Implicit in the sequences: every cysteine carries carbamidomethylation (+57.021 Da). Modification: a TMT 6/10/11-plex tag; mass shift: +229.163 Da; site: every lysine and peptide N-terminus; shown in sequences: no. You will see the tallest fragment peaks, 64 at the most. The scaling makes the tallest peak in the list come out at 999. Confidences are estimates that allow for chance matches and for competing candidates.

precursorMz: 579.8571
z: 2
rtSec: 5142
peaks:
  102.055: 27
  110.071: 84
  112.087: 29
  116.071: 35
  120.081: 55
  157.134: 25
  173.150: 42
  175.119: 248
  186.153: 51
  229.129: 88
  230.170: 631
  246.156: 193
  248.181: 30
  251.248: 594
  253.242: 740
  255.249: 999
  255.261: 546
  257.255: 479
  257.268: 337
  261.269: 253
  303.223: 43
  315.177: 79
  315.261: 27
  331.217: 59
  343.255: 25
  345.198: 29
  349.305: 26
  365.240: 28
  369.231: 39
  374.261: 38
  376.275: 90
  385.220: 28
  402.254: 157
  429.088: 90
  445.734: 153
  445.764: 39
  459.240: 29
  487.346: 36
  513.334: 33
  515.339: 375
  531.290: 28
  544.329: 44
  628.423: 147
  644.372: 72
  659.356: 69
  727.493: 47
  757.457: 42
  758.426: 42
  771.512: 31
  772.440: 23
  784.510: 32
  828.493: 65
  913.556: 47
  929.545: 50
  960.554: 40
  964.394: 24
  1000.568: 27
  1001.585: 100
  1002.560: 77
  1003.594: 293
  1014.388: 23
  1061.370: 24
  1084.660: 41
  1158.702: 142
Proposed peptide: TAILVGEAR
Confidence: 99%
Modified residues: only the fixed ones; Formula: C48[13C]4H92N13[15N]O15; Calculated mass: 1157.6971 Da; Bond coverage: 8 of 8; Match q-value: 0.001; Source protein: Methylmalonate-semialdehyde/malonate-semialdehyde dehydrogenase [acylating], mitochondrial (A0A3Q2EJU0); Termini: one end was not made by the enzyme
Identified fragments: 102.06 E immonium | 112.09 R-NH3 immonium | 175.12 y1+ | 229.13 y2-NH3+ | 230.17 tag ion | 246.16 y2+ | 303.22 a1+ | 331.22 b1+ | 374.26 a2+ | 402.25 b2+ | 487.35 a3+ | 515.34 b3+ | 531.29 y5+ | 628.42 b4+ | 644.37 y6+ | 727.49 b5+ | 757.46 y7+ | 784.51 b6+ | 828.49 y8+ | 913.56 b7+ | 1158.70 p+

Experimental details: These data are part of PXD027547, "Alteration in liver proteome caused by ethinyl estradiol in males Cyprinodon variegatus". The sample was taken from Cyprinodon variegatus. Sample details: run type: fraction series; material: liver; sex: male; TMT mix: 5 ethinyl estradiol 100 ng/L pools and 5 solvent control (DMSO) pools; time: 7 days exposure. Digest: trypsin. Acquisition instrument: LTQ Orbitrap Elite.